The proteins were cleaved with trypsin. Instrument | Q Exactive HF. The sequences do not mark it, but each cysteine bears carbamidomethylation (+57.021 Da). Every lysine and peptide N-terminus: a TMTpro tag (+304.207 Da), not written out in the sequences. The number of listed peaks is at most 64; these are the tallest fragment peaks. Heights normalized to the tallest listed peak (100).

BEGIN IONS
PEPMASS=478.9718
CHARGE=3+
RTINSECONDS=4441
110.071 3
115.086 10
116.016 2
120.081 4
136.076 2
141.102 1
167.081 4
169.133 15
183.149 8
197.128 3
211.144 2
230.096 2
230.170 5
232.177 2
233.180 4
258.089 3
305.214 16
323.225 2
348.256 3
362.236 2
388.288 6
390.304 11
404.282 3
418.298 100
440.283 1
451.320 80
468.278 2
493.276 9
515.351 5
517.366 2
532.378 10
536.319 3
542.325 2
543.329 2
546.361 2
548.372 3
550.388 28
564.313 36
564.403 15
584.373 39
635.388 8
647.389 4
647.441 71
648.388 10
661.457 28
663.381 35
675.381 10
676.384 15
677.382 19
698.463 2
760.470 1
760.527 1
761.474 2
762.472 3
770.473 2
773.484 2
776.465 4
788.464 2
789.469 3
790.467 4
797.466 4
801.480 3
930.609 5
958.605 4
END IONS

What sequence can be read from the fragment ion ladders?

From precursor m/z 478.9718 and charge 3+, the neutral mass comes to 1433.894 Da.

y series, reading in from the C-terminus, initial value water plus a proton (19.018):
y1 451.320: +432.302 = K(+304.21)
y2 550.388: +99.068 = V
y3 647.441: +97.053 = P
y4 760.527: +113.086 = L/I
End of the y ladder to MH+: 674.37 = a stretch of undetermined residues

b ladder from the N-terminus, baseline proton = 1.007:
b1 418.298: +417.291 = L/I with the terminal +304.21
b2 515.351: +97.053 = P
b3 675.381: +160.030 = C(+57.02)
b4 788.464: +113.083 = L/I
Subtract the last b ion from the whole peptide (MH+, less water): 628.43 = a stretch of undetermined residues

It matches LPCLPVK, which is 1433.893 Da by calculation. The mass differences alone cannot distinguish L from I.

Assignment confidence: 99%
Annotation: 169.13 [int. PV-CO]; 183.15 [int. LP-CO]; 197.13 [int. PV]; 211.14 [int. LP]; 230.10 [int. PC-CO]; 258.09 [int. PC]; 305.21 [whole tag]; 390.30 [a_1]; 418.30 [b_1]; 451.32 [y_1]; 515.35 [b_2]; 532.38 [y_2-H2O]; 550.39 [y_2]; 647.39 [a_3]; 647.44 [y_3]; 675.38 [b_3]; 760.47 [a_4]; 760.53 [y_4]; 788.46 [b_4]